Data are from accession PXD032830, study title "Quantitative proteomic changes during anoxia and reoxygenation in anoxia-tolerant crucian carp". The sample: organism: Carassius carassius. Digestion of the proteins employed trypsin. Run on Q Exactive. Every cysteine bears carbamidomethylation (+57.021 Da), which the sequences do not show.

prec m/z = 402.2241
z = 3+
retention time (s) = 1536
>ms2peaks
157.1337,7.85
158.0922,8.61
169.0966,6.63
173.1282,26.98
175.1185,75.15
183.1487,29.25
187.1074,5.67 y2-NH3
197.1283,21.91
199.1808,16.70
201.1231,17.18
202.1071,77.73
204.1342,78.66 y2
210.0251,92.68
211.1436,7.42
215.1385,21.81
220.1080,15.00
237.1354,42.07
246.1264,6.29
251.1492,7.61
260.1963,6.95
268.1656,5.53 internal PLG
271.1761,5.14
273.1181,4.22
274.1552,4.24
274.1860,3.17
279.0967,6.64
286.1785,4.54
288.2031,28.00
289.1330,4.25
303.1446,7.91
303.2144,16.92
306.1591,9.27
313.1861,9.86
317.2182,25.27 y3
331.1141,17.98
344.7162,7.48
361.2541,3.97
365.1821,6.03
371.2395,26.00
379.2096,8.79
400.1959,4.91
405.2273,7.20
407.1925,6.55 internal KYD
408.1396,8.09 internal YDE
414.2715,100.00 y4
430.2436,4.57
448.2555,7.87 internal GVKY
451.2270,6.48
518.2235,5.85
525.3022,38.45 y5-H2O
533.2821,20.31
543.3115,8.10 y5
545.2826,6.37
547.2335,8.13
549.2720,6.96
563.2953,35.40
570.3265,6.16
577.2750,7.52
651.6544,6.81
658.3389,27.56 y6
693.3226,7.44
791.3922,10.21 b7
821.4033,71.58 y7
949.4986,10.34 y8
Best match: VGVKYDEPLGK
Probability: 0.99
Competing matches: nothing close
Modifications: none
Molecular formula: C55H89N13O17
Calculated monoisotopic mass: 1203.6499 Da
Matched intensity: 34%
Neutral mass: 1203.650 Da
Order not fixed by the main ion series: V1-V3, G10-K11